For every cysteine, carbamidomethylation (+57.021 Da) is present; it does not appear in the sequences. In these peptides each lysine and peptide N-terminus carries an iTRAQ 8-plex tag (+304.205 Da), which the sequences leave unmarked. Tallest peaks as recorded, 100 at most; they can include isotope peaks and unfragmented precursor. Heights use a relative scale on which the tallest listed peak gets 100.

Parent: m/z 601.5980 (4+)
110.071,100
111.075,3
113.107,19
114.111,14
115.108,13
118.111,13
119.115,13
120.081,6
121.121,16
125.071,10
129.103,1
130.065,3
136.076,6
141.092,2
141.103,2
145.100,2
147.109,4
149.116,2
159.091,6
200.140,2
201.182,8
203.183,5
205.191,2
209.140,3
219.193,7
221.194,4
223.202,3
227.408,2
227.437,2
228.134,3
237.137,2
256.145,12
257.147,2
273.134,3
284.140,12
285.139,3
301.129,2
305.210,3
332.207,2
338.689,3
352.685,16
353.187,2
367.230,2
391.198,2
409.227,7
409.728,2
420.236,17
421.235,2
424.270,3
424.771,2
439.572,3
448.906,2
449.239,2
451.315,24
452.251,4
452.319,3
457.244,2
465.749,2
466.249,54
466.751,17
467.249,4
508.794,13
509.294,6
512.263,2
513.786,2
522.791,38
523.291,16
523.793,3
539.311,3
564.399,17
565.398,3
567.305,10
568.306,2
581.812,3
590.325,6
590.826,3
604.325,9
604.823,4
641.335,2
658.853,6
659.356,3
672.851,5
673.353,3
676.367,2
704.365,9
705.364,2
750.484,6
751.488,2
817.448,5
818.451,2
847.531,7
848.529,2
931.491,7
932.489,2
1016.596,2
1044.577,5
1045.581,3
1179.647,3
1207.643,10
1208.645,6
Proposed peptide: DFHINLYHVLPWLK
P(correct): 99%
Modified residues: only the fixed ones
Observed mass: 2402.363 Da
What each peak is: H immonium (110.07), H immonium M+1 (111.08), reporter (113.11), reporter (114.11), reporter (115.11), reporter (118.11), reporter (119.12), reporter (121.12), Y immonium (136.08), W immonium (159.09), internal-IN-CO (200.14), internal-IN (228.13), internal-PW-CO (256.15), internal-PW-CO M+1 (257.15), internal-YH-CO (273.13), internal-PW (284.14), internal-YH (301.13), cleaved tag (305.21), b3++ (352.69), b3++ M+1 (353.19), y3-NH3++ (367.23), internal-NLY (391.20), b4++ (409.23), b4++ M+1 (409.73), b1+ (420.24), b1+ M+1 (421.24), y4++ (424.27), y4++ M+1 (424.77), b8+++ (448.91), b8+++ M+1 (449.24), y1+ (451.32), y1+ M+1 (452.32), b5-H2O++ (457.24), b5++ (466.25), b5++ M+1 (466.75), b5++ M+2 (467.25), internal-FHIN (512.26), b6-H2O++ (513.79), b6++ (522.79), b6++ M+1 (523.29), b6++ M+2 (523.79), a2+ (539.31), y2+ (564.40), y2+ M+1 (565.40), b2+ (567.31), b2+ M+1 (568.31), b7++ (604.33), b7++ M+1 (604.82), b8++ (672.85), b8++ M+1 (673.35), a3+ (676.37), b3+ (704.37), b3+ M+1 (705.36), y3+ (750.48), y3+ M+1 (751.49), b4+ (817.45), b4+ M+1 (818.45), y4+ (847.53), y4+ M+1 (848.53), b5+ (931.49), b5+ M+1 (932.49), b6+ (1044.58), b6+ M+1 (1045.58), a7+ (1179.65), b7+ (1207.64), b7+ M+1 (1208.65)

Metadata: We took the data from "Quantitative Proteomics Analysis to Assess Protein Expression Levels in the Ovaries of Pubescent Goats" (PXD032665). The biological source of the sample is Capra hircus. Sample details: strain: Anhui white goat; material: ovary; itraq mix: prepubertal and pubertal ovaries. Proteins were subjected to digestion with trypsin. Measurements were performed with Q Exactive HF as the instrument.